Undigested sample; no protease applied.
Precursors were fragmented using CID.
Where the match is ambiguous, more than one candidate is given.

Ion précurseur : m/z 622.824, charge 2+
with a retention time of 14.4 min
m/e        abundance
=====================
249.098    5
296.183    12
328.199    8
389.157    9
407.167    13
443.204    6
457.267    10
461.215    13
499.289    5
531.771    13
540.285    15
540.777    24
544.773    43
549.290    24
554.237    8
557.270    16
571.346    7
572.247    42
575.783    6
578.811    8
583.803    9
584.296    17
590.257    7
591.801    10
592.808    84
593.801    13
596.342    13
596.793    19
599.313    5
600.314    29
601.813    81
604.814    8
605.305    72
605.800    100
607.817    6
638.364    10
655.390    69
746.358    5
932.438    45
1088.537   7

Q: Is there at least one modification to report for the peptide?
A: No, none.

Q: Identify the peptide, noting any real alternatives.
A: RRWREHSAF [99%]

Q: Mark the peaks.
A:
b2-17 296.183
b4^2 328.199
y4-18 443.204
y4 461.215
b3 499.289
b8-17^2 531.771
b8^2 540.285
y8^2 544.773
y5-18 572.247
y5 590.257
b4-17 638.364
b4 655.390
y6 746.358
y7 932.438
y8 1088.537

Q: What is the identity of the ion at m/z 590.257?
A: m/z 590.257 is identified as y5, representing the last 5 residues (EHSAF), charge 1+.

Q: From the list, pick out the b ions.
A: b3, b4 and b8.

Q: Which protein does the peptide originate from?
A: Translocating chain-associated membrane protein 1 (TRAM1, Q15629), residues 321 to 329.